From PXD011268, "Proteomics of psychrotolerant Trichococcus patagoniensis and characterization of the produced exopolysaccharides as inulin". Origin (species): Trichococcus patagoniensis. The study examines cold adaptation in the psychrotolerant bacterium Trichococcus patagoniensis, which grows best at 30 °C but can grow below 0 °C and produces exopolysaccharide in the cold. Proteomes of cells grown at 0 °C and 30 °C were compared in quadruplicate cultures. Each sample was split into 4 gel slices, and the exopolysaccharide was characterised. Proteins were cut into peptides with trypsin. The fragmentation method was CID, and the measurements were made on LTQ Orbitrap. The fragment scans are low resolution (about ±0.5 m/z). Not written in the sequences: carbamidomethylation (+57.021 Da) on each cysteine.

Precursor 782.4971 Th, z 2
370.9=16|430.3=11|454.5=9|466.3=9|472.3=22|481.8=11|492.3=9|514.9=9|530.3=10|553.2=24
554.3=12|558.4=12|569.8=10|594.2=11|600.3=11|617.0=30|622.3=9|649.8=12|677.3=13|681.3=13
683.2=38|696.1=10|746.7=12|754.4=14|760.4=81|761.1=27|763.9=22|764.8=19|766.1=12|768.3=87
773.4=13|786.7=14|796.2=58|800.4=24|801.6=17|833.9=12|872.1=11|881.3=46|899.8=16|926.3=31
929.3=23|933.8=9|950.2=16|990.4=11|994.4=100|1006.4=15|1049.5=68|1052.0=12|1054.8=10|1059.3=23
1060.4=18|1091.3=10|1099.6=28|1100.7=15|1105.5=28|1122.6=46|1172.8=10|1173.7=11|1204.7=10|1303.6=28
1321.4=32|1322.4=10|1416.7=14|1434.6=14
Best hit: ALEQKLIPIVVVNK, confident
Modifications: none; Calculated monoisotopic mass: 1562.9760 Da; Mass error: +2.4 ppm; Intensity explained: 36%; Backbone bonds with an ion: 8 of 13; From protein: Large ribosomal subunit assembly factor BipA (bipA, A0A2T5IRC9); Taxon: Trichococcus patagoniensis; Residues the ladder does not order: L2-Q4, P8-I9, N13-K14
Matched peaks:
553.2: b_5-17 or b_10^2
683.2: b_6
746.7: y_13^2
768.3: y_7
773.4: precursor-18^2
796.2: b_7
881.3: y_8
994.4: y_9
1006.4: b_9
1105.5: b_10
1122.6: y_10
1303.6: b_12